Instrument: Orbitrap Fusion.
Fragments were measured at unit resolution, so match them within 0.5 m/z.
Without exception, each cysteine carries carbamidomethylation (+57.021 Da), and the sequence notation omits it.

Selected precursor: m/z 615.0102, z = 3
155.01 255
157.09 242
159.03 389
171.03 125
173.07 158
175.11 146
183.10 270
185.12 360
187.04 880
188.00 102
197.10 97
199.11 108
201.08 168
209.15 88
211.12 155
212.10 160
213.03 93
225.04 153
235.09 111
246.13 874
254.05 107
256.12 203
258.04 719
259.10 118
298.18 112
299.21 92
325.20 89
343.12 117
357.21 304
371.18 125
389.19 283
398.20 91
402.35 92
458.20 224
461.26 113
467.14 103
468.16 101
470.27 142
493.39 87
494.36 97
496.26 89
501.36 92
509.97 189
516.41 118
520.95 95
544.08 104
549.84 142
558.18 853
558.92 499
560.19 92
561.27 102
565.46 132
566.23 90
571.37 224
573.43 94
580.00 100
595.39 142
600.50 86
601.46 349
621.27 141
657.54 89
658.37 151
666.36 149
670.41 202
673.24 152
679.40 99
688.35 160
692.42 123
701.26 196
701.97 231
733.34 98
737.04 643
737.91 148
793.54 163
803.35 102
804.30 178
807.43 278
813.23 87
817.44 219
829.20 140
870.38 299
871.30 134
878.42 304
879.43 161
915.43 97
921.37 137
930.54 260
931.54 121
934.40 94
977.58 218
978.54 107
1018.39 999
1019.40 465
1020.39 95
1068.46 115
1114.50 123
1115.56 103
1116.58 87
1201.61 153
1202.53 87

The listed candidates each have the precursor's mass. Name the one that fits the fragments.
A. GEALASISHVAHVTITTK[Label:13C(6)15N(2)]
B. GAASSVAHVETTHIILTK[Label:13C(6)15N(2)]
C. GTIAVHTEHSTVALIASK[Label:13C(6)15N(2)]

Answer: A
Counting the matched b and y ions gives 21 for A, 9 for B and 5 for C.

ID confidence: 99%
Fragment matches:
155.01 y1+
256.12 y2+
357.21 y3+
470.27 y4+
571.37 y5+
670.41 y6+
807.43 y7+
878.42 y8+
977.58 y9+
558.18 y10++
1201.61 y11+
601.46 y11++
737.04 y14++
793.54 y15++
829.20 y16++
187.04 b2+
258.04 b3+
371.18 b4+
159.03 a2+
343.12 a4+
879.43 y8+ 13C
978.54 y9+ 13C
1202.53 y11+ 13C